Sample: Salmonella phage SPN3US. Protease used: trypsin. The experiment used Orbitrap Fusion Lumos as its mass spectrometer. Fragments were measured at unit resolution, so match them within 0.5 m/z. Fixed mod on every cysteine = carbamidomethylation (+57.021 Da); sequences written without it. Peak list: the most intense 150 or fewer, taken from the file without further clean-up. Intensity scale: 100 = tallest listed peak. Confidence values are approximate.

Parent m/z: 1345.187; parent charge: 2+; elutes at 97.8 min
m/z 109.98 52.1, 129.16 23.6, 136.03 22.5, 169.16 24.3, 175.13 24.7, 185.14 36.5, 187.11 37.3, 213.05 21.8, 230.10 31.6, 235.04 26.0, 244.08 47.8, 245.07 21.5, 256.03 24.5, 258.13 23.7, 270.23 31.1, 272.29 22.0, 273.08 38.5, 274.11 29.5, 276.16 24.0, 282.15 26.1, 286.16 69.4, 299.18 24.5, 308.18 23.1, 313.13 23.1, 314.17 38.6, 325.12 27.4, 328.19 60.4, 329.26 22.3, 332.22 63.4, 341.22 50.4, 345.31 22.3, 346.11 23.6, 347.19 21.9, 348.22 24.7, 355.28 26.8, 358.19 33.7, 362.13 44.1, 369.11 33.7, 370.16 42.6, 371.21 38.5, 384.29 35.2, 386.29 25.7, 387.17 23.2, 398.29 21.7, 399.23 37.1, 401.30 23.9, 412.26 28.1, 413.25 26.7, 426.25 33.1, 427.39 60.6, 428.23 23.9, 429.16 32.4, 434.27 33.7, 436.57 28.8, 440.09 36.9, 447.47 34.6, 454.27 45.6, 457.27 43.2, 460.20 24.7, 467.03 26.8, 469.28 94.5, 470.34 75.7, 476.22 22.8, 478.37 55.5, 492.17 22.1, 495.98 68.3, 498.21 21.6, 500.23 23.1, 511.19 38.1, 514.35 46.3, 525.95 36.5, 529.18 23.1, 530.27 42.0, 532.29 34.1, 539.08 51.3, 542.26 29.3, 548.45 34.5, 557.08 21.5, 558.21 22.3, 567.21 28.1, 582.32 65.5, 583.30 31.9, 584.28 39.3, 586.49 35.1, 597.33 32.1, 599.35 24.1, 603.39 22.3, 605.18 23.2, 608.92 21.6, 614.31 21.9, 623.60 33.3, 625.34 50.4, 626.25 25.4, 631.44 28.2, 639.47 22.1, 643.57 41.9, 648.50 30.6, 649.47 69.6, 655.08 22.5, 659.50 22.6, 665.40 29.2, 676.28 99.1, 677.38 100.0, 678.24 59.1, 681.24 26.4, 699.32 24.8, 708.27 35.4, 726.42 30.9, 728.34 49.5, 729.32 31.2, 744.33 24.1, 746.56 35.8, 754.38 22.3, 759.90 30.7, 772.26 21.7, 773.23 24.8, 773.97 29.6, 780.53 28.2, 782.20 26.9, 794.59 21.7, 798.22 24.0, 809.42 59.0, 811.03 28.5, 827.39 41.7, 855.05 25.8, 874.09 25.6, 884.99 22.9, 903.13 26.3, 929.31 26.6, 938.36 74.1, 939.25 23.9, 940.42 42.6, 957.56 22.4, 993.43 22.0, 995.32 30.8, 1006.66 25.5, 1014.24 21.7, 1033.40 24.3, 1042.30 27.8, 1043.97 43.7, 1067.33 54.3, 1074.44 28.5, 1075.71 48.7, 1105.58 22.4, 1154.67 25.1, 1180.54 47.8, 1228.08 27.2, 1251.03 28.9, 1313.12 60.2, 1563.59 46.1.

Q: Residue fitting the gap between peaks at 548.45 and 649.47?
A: The gap amounts to 101.02; the matching residue is threonine (T) at residue mass 101.05.

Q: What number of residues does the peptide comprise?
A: 28 amino acid residues.

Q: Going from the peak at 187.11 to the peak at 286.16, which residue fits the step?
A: With a residue mass of 99.07, valine (V) matches the gap of 99.05.

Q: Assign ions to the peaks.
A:
362.13: y4
548.45: y6
649.47: y7
780.53: y8
938.36: y10
1067.33: y11
1180.54: y12
1563.59: y17
187.11: b2
286.16: b3
399.23: b4
514.35: b5
744.33: b7
129.16: y1-H2O
169.16: b2-H2O
625.34: b6-H2O
726.42: b7-H2O
827.39: b8-H2O
258.13: a3
626.25: b6-H2O isotope
939.25: y10 isotope

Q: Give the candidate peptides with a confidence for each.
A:
1) SVVIDETTPAIGAGVVIEGTMTGEGGTK (confidence 0.99)